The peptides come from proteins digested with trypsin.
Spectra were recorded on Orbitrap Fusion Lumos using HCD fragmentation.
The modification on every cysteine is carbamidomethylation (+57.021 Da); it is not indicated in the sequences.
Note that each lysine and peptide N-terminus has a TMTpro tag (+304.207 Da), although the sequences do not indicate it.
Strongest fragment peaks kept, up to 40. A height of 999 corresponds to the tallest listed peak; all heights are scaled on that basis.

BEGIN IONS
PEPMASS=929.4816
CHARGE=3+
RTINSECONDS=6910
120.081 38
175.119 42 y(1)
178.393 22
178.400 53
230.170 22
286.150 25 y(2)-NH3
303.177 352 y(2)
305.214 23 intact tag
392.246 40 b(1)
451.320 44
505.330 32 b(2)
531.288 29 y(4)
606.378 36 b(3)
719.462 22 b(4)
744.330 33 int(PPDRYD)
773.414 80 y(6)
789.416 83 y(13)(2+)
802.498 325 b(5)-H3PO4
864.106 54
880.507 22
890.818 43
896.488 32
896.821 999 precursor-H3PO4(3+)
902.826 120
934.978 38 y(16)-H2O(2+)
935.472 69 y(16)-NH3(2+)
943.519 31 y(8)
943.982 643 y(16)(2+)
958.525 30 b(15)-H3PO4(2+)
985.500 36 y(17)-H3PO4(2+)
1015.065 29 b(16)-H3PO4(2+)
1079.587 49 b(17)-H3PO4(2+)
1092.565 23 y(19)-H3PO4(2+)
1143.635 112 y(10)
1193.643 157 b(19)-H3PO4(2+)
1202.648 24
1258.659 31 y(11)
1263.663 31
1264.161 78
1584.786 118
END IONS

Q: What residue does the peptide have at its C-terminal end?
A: R = arginine.

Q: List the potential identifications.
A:
- SITIT(+79.97)PPDRYDSLGLLELDQR: 99%